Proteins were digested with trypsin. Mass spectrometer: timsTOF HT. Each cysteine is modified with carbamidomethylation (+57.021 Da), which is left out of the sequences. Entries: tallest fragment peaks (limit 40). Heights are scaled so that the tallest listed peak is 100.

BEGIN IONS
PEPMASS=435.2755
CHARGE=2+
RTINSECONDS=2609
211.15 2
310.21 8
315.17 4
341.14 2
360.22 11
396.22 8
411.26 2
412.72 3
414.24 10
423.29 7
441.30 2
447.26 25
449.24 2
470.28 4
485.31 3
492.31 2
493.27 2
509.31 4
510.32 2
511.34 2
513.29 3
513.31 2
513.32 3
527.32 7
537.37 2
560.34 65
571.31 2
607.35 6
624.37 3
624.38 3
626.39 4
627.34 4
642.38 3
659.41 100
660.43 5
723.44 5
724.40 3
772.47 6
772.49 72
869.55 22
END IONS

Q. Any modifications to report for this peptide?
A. No, there is none to report.

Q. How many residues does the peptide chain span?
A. Peptide length = 8 residues.

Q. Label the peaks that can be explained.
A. 211.15 [b2]; 310.21 [b3]; 315.17 [internal LSN]; 414.24 [internal VLSN]; 423.29 [b4]; 447.26 [y4]; 510.32 [b5]; 560.34 [y5]; 607.35 [b6-NH3]; 624.37 [b6]; 642.38 [y6-NH3]; 659.41 [y6]; 723.44 [b7]; 772.49 [y7]; 869.55 [precursor]

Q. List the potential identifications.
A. PLVLSNVK [confident, 99%]

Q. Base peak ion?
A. The identity of the m/z 659.41 peak is y6: the last 6 residues (VLSNVK), charge 1+.